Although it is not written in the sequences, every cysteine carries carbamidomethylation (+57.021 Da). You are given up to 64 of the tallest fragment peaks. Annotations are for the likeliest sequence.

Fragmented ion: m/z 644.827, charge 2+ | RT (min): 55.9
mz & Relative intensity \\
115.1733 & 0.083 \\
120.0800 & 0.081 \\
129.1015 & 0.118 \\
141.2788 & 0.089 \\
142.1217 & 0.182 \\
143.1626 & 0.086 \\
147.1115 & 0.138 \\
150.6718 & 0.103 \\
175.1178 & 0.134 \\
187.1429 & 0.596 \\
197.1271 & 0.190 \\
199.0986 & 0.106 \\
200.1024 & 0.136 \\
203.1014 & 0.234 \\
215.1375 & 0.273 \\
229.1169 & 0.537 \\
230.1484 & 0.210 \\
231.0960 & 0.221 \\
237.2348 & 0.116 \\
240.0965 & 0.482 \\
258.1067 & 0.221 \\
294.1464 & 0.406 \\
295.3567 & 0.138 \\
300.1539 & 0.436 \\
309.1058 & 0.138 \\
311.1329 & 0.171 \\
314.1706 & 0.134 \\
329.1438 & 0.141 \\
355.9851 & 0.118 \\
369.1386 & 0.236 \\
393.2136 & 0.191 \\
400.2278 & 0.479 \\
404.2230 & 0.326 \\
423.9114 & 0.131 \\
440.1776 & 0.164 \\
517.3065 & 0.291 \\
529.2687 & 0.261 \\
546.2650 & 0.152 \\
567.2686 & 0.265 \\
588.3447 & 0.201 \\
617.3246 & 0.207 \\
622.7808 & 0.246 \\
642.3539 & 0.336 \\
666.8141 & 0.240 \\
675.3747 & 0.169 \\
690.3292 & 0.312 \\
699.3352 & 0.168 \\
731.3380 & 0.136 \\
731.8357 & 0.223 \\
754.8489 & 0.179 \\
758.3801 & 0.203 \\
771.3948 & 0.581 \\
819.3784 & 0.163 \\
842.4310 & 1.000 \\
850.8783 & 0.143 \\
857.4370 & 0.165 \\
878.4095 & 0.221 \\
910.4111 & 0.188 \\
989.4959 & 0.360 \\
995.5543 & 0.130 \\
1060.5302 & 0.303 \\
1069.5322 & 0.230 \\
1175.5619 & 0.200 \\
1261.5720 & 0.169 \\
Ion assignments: 175.1178 [y1 +R] | 400.2278 [y3 +PQ] | 529.2687 [y4 +E] | 642.3539 [y5 +L] | 771.3948 [y6 +E] | 842.4310 [y7 +A] | 989.4959 [y8 +F] | 1060.5302 [y9 +A] | 1175.5619 [y10 +D] | 229.1169 [b2 +LD] | 300.1539 [b3 +A] | 314.1706 [internal-AEL] | 120.0800 [F immonium]
Possible sequences:
  LDAFAELEPQR [99%]
Modified residues: none; Formula: C57H89N15O19; Monoisotopic mass: 1287.6459 Da; Explained intensity: 32%; Bonds covered: 9 of 10; Observed mass: 1287.639 Da; Residues whose order the peaks leave open: P9-Q10

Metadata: The digestion used trypsin. Instrument = Orbitrap Fusion Lumos; fragmentation = HCD.